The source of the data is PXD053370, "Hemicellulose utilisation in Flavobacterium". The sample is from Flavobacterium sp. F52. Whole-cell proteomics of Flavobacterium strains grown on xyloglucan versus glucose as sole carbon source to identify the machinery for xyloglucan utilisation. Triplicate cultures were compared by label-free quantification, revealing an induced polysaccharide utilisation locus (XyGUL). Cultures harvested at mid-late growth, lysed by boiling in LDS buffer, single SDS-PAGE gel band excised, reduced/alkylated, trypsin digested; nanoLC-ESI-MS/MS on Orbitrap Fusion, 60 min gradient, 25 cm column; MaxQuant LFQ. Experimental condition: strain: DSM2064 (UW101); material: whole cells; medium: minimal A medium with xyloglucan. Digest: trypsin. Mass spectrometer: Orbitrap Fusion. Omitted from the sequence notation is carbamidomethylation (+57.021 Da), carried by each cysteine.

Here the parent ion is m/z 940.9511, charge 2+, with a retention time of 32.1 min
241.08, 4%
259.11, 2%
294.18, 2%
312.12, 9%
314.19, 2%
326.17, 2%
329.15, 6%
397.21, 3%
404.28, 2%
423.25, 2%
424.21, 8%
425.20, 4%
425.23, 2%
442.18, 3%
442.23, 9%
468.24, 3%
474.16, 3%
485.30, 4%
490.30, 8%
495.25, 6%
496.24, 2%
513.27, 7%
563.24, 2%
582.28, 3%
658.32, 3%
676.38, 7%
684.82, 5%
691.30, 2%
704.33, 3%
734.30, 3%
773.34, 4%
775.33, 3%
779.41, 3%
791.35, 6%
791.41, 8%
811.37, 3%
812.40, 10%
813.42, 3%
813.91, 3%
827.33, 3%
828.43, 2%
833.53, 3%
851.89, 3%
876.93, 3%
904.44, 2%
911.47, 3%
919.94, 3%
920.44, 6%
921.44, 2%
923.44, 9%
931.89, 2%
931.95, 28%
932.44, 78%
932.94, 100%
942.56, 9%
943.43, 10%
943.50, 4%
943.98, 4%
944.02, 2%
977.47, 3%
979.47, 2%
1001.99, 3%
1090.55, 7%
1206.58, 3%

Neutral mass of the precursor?
Taking the proton mass 1.00728 off the m/z and then multiplying by 2 gives 1879.888 Da.

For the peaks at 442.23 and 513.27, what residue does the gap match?
Gap of 71.04 observed, consistent with residue mass 71.04 for alanine (A).

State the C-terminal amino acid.
Lysine, written K.

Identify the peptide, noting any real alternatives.
QEALAYDLGEDWSQKK (confidence 0.99)

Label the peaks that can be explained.
490.30 (y(4)), 676.38 (y(5)), 791.41 (y(6)), 920.44 (y(7)), 977.47 (y(8)), 1090.55 (y(9)), 684.82 (y(11)^2+), 812.40 (y(14)^2+), 876.93 (y(15)^2+), 329.15 (b(3)), 442.23 (b(4)), 513.27 (b(5)), 791.35 (b(7)), 904.44 (b(8)), 241.08 (b(2)-NH3), 312.12 (b(3)-NH3), 424.21 (b(4)-H2O), 425.20 (b(4)-NH3), 495.25 (b(5)-H2O), 496.24 (b(5)-NH3), 658.32 (b(6)-H2O), 773.34 (b(7)-H2O), 931.95 (parent-H2O^2+), 932.44 (parent-NH3^2+), 932.94 (parent-NH3^2+ M+1)

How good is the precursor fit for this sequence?
Computed m/z 940.9549, giving -4.0 ppm error.

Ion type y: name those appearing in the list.
y4, y5, y6, y7, y8, y9, y11, y14 and y15.

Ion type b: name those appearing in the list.
b3, b4, b5, b7 and b8.